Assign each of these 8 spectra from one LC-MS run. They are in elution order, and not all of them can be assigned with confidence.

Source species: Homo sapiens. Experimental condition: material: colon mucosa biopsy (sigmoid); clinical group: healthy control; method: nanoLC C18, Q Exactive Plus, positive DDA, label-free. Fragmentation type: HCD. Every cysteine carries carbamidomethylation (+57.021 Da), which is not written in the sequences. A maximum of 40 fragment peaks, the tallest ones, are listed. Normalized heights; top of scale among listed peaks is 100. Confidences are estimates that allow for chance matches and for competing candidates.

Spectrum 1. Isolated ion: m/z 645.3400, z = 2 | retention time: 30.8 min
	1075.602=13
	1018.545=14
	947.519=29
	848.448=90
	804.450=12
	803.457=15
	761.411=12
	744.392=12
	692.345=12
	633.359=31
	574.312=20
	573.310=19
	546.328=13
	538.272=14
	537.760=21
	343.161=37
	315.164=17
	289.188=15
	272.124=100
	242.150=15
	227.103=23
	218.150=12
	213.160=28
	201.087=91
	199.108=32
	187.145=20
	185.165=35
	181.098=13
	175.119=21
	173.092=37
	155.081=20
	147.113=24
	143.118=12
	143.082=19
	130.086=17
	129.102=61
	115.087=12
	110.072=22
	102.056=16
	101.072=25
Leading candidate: AEAAVSQSSGLAAK (99%)
Explained intensity: 66%
Backbone bonds with an ion: 10 of 13
Organism: Homo sapiens
Annotation: 272.124 b3, 201.087 b2, 848.448 y9, 129.102 y1-18, 173.092 a2, 343.161 b4, 633.359 y7, 947.519 y10, 101.072 immonium Q, 147.113 y1, 143.082 AA internal, 315.164 a4, 130.086 y1-17, 102.056 immonium E, 289.188 y3, 242.150 AAV internal, 1018.545 y11, 546.328 y6, 761.411 y8, 115.087 AA-28 internal, 218.150 y2, 744.392 y8-17

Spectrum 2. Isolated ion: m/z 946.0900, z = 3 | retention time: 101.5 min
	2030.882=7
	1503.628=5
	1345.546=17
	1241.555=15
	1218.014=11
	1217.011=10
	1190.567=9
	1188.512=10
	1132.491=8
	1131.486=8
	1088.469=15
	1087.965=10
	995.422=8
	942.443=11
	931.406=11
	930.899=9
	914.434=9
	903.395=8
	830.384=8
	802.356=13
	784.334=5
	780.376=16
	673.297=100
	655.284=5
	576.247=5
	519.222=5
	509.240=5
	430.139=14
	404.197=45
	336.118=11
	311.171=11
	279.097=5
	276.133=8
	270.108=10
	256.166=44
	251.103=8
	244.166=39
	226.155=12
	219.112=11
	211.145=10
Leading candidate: ALAFGNSWQEETRPGCGATEPGDCPK as its M+1 isotope (90%)
Explained intensity: 71%
Backbone bonds with an ion: 14 of 25
Organism: Homo sapiens
Annotation: 673.297 y6, 404.197 y3, 256.166 b3, 244.166 y2, 1345.546 y13, 1088.469 y19(2+) 13C, 430.139 PGDC internal, 226.155 y2-18, 931.406 b17(2+), 219.112 AF internal, 270.108 PGD internal, 1188.512 y21(2+), 1217.011 y22(2+), 1087.965 y19(2+), 930.899 y17(2+), 903.395 y8, 276.133 AFG internal, 1131.486 y20(2+), 830.384 b8-17, 519.222 y4, 576.247 y5, 784.334 y7-18, 655.284 y6-18

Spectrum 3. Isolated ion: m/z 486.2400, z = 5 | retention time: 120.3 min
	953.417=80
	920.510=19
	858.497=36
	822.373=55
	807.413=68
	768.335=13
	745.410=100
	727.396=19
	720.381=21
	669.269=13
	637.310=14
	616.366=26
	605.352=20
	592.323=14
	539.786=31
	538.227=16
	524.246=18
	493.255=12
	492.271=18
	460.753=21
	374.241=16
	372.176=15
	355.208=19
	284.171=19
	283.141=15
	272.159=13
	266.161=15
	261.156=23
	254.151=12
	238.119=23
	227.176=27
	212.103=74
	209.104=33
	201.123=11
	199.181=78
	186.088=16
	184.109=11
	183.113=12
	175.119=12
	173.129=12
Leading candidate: NAVAHVDDMPN(deam)ALSALSDLHAHK (90%); or NAVAHVDDMPNALSALSDLHAHK as its M+1 isotope (5%)
Deamidation and a 13C precursor both add about 1 Da.
Explained intensity: 41%
Backbone bonds with an ion: 13 of 22
Organism: Homo sapiens
Annotation, taking the likeliest candidate: 953.417 b9, 807.413 y7, 822.373 b8, 539.786 y10(2+), 720.381 y6, 460.753 y8(2+), 605.352 y5, 355.208 y3, 284.171 y2, 492.271 y4, 186.088 b2, 266.161 y2-18, 592.323 b6, 272.159 ALS internal, 493.255 b5, 254.151 ALS-18 internal

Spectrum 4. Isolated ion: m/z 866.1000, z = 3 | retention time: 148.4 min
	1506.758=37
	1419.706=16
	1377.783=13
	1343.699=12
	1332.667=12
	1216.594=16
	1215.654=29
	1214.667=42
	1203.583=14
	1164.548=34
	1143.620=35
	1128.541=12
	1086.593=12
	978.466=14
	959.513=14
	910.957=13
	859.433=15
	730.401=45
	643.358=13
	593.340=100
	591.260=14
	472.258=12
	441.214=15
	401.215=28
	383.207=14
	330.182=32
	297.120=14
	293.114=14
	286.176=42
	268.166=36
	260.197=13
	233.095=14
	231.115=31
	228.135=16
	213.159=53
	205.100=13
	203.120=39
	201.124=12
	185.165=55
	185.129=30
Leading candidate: LATMMVQGQEYEAGGSVIHPLNLH as its M+1 isotope (90%)
Explained intensity: 66%
Backbone bonds with an ion: 11 of 23
Organism: Homo sapiens
Annotation: 593.340 y5, 185.165 VI-28 internal, 213.159 VI internal, 730.401 y6, 286.176 b3, 1214.667 y12, 203.120 MV-28 internal, 1506.758 y14, 268.166 b3-18, 1143.620 y11, 231.115 MV internal, 185.129 b2, 228.135 VQ internal, 383.207 y3, 233.095 TM internal, 293.114 EY internal, 205.100 TM-28 internal, 910.957 y17(2+), 1343.699 y13, 1086.593 y10

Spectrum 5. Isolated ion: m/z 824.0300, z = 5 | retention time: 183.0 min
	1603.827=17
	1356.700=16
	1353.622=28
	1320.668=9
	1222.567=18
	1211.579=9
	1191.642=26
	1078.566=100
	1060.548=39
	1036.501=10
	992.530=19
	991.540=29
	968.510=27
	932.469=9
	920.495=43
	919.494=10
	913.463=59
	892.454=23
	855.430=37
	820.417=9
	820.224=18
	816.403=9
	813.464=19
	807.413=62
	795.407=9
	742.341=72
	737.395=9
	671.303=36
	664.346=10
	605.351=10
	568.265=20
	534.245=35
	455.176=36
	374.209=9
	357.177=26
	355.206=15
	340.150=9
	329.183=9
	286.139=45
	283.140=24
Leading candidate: (ac)-GSAQVKGHGKKVADALTNAVAHVDDMPNALSALSDLHAHK (90%)
Explained intensity: 48%
Backbone bonds with an ion: 11 of 39
Organism: Homo sapiens
Annotation: 1078.566 y10, 807.413 b8, 286.139 VAD internal, 920.495 y8, 1060.548 y10-18, 991.540 y9, 357.177 VADA internal, 1191.642 y11, 283.140 PNA internal, 992.530 b10, 355.206 y3, 605.351 y5, 820.417 precursor-18(5+), 737.395 y14(2+), 1320.668 y25(2+), 329.183 LTN internal, 374.209 b11(3+)

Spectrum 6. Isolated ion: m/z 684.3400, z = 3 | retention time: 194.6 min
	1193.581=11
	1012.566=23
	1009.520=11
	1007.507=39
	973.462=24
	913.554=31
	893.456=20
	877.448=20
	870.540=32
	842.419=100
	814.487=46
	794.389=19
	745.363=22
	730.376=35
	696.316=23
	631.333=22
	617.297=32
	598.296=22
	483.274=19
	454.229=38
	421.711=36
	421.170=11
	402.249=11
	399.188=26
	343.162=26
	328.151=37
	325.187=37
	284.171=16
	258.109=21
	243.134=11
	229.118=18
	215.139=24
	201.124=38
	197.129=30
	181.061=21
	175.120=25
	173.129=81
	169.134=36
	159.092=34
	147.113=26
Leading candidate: SLPVQEYLFMPFDQAHK as its M+1 isotope (70%); or SLPVQ(deam)EYLFMPFDQAHK (20%)
Deamidation and a 13C precursor both add about 1 Da.
Organism: Homo sapiens
Annotation, taking the likeliest candidate: 842.419 y7, 173.129 a2, 454.229 PVQE internal, 201.124 b2, 325.187 PVQ internal, 421.711 y7(2+), 730.376 PVQEYL internal, 617.297 PVQEY internal, 147.113 y1, 973.462 y8, 696.316 PFDQAH internal, 745.363 y6, 598.296 y5, 483.274 y4, 284.171 y2, 421.170 QEY internal

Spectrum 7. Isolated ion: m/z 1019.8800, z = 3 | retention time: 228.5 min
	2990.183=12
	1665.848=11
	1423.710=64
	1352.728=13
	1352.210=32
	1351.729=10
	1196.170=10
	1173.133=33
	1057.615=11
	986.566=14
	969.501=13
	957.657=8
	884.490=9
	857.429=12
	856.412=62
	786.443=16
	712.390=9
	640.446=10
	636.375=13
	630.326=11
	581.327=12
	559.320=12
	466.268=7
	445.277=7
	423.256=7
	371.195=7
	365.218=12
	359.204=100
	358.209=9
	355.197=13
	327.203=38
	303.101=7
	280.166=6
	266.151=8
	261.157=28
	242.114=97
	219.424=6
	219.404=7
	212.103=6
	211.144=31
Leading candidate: SGPLPIFPLEQLVNKPVEELPEGVDPSR as its M+1 isotope (85%)
Explained intensity: 65%
Backbone bonds with an ion: 9 of 27
Organism: Homo sapiens
Annotation: 359.204 y3, 242.114 b3, 1423.710 y13, 856.412 y8, 327.203 a4, 1173.133 y21(2+), 211.144 PL internal, 355.197 b4, 969.501 y9, 581.327 PLEQL internal, 365.218 GPLP internal, 1665.848 y15, 630.326 y6, 1351.729 y24(2+), 371.195 LEQ internal

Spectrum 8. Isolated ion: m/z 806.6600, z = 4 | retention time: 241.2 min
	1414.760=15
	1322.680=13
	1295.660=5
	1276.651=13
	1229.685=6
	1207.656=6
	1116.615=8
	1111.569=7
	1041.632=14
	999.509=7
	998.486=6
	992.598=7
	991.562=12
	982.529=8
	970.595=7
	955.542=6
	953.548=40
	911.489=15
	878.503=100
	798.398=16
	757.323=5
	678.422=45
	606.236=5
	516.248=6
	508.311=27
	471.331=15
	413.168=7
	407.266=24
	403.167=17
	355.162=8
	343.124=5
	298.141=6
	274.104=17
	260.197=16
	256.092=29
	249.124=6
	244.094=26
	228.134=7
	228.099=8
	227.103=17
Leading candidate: AEPEADKGTVLALTENNFDDTIAEGITFIK as its M+1 isotope (85%)
Explained intensity: 51%
Backbone bonds with an ion: 11 of 29
Organism: Homo sapiens
Annotation: 878.503 y8, 678.422 y6, 508.311 y4, 244.094 EN internal, 407.266 y3, 227.103 EP internal, 260.197 y2, 1322.680 y12, 413.168 PEAD internal, 1111.569 b11, 249.124 TF internal, 1207.656 y11, 998.486 b10, 298.141 b3, 1295.660 b13